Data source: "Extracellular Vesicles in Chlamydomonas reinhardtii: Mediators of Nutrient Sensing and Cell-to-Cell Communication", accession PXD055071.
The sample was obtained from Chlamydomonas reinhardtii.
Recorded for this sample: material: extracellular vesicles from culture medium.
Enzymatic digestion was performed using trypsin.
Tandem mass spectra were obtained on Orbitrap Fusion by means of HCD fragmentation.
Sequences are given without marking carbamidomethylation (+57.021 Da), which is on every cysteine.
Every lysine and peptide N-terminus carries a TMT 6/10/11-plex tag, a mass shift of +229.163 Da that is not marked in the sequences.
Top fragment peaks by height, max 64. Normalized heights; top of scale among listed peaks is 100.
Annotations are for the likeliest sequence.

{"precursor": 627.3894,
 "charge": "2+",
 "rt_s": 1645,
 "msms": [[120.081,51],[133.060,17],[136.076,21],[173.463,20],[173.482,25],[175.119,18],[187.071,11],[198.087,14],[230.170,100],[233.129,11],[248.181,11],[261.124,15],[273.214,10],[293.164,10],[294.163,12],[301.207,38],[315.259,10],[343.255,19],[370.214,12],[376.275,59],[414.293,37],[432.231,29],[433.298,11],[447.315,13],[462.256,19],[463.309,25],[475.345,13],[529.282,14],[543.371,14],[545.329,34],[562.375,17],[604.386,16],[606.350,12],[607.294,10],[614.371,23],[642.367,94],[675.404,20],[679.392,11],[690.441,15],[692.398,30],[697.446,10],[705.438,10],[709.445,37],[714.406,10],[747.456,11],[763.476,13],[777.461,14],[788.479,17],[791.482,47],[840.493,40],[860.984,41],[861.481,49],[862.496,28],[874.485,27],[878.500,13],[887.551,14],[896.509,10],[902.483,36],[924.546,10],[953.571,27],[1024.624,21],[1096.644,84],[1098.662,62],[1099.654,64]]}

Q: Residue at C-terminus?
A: Residue: lysine (K).

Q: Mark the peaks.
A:
376.275  y1 +K
463.309  y2 +S
562.375  y3 +V
709.445  y4 +F
840.493  y5 +M
953.571  y6 +L
301.207  b1 +A
414.293  b2 +L
545.329  b3 +M
692.398  b4 +F
791.482  b5 +V
878.500  b6 +S
273.214  a1
763.476  a5
120.081  F immonium
230.170  whole tag

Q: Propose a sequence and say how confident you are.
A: ALMFVSK [99%]

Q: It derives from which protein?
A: methionine--tRNA ligase (CHLRE_02g087950v5, A0A2K3E124), residues 593 to 599.

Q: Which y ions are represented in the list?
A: y1, y2, y3, y4, y5 and y6.

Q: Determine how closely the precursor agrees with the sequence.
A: Compared with the calculated m/z (627.3882), the error amounts to +1.9 ppm.

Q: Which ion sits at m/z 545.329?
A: The peak at m/z 545.329 is b3: the first 3 residues (ALM), charge 1+.